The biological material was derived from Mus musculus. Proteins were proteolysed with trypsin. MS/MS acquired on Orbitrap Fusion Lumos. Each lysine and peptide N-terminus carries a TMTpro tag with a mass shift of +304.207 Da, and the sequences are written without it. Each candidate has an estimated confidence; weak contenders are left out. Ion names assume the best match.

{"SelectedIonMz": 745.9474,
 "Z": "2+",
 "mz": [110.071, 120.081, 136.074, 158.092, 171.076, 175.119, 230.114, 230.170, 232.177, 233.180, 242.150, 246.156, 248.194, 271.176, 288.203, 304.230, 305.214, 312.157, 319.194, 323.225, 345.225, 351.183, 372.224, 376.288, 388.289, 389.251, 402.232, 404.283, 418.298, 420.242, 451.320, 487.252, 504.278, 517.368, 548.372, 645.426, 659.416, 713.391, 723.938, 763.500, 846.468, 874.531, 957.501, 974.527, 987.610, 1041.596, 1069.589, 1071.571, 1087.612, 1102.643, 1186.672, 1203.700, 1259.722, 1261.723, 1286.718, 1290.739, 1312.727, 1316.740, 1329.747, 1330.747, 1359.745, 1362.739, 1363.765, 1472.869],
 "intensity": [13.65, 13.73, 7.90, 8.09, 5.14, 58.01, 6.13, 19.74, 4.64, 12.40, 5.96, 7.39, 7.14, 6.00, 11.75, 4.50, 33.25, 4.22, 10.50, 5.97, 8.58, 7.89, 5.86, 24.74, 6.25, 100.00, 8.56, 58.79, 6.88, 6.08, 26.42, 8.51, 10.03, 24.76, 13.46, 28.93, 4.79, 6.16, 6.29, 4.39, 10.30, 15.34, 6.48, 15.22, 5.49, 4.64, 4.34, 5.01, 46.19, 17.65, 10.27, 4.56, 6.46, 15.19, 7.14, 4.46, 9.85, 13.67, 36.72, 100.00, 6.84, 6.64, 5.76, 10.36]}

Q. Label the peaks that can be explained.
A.
175.119  y1 +R
288.203  y2 +L
389.251  y3 +T
504.278  y4 +D
846.468  y7 +TQL
974.527  y8 +Q
1087.612  y9 +L
404.283  b1 +V
517.368  b2 +L
645.426  b3 +Q
874.531  b5 +TQ
987.610  b6 +L
1102.643  b7 +D
1203.700  b8 +T
158.092  y1-NH3
271.176  y2-NH3
372.224  y3-NH3
487.252  y4-NH3
957.501  y8-NH3
1186.672  b8-NH3
376.288  a1
230.114  int QT
242.150  int LQ
305.214  cleaved tag

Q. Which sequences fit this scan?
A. VLQTQLDTLR, 99%

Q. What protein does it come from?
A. Tripartite motif-containing protein 3 (Trim3, Q9R1R2), residues 233 to 242.